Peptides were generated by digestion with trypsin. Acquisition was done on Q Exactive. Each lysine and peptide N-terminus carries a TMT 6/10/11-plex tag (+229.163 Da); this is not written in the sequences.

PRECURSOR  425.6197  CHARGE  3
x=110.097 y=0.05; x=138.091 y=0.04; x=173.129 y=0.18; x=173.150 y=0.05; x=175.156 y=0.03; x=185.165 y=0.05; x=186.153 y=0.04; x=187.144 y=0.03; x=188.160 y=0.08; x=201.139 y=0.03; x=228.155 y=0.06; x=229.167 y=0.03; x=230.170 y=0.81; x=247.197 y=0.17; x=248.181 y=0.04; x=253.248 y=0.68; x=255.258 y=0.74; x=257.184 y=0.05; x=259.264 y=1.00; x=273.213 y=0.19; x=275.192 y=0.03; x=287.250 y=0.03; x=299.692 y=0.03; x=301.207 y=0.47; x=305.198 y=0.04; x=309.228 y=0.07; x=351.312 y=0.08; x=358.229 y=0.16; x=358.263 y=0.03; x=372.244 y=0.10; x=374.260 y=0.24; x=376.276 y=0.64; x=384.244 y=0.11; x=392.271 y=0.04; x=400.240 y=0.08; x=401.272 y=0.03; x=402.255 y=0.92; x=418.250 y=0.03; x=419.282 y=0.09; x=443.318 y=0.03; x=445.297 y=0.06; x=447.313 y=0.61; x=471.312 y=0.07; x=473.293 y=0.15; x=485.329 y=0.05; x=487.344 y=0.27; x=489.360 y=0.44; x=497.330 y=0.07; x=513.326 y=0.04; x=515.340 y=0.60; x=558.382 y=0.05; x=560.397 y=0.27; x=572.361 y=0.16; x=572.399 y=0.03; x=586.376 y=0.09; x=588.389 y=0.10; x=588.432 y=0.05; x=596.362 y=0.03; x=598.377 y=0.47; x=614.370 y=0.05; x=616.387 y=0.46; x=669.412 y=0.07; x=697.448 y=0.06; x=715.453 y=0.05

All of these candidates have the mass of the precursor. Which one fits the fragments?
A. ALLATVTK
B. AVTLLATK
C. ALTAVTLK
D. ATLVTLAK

D - ATLVTLAK. Matched b and y ions stand at 2 for A, 2 for B, 5 for C and 7 for D.

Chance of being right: 85%
Alternatives: ATLTVLAK 10%
Fragment annotation, taking the likeliest candidate:
376.276 y1
447.313 y2
560.397 y3
301.207 b1
402.255 b2
515.340 b3
715.453 b5
358.263 y1-H2O
372.244 y5-NH3++
384.244 b2-H2O
497.330 b3-H2O
697.448 b5-H2O
273.213 a1
374.260 a2
487.344 a3
230.170 cleaved tag